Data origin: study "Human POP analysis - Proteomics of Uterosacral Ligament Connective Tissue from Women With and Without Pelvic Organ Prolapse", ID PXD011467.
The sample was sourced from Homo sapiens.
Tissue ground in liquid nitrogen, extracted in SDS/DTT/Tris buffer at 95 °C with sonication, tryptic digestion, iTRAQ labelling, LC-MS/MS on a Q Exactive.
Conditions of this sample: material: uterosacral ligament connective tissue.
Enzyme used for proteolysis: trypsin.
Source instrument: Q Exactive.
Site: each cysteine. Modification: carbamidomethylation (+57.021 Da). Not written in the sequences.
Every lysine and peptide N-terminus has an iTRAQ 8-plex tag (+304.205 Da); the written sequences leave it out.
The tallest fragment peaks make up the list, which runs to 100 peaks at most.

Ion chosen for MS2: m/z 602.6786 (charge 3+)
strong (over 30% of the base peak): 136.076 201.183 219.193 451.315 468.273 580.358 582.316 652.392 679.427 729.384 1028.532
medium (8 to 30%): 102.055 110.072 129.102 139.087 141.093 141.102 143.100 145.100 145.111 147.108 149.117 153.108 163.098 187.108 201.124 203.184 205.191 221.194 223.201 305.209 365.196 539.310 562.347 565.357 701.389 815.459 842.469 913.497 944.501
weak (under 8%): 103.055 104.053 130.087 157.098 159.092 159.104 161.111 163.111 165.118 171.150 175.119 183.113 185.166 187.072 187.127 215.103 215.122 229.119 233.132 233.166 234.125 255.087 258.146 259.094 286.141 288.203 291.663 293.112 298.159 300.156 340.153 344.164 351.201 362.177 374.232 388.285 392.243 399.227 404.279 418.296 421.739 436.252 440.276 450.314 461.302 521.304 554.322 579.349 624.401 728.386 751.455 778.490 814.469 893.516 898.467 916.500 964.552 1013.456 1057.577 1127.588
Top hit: YNFIADVVEK [99%]
PTMs: only the fixed ones
Molecular formula: C70[13C]14H132N18[15N]2O23
Monoisotopic mass: 1805.0185 Da
Mass error: -2.5 ppm
Share of listed intensity explained: 50%
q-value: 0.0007
Measured neutral mass: 1805.014 Da
Residues whose order the peaks leave open: none
Assigned peaks:
* 102.055 = imm. E
* 136.076 = imm. Y
* 187.072 = internal AD
* 187.108 = internal DV-28
* 201.124 = internal VE-28
* 215.103 = internal DV
* 229.119 = internal VE
* 286.141 = internal ADV
* 300.156 = internal IAD
* 305.209 = cleaved tag
* 440.276 = a1
* 451.315 = y1
* 468.273 = b1
* 554.322 = a2
* 562.347 = y2-18
* 580.358 = y2
* 582.316 = b2
* 679.427 = y3
* 701.389 = a3
* 729.384 = b3
* 778.490 = y4
* 814.469 = a4
* 842.469 = b4
* 893.516 = y5
* 913.497 = b5
* 964.552 = y6
* 1028.532 = b6
* 1127.588 = b7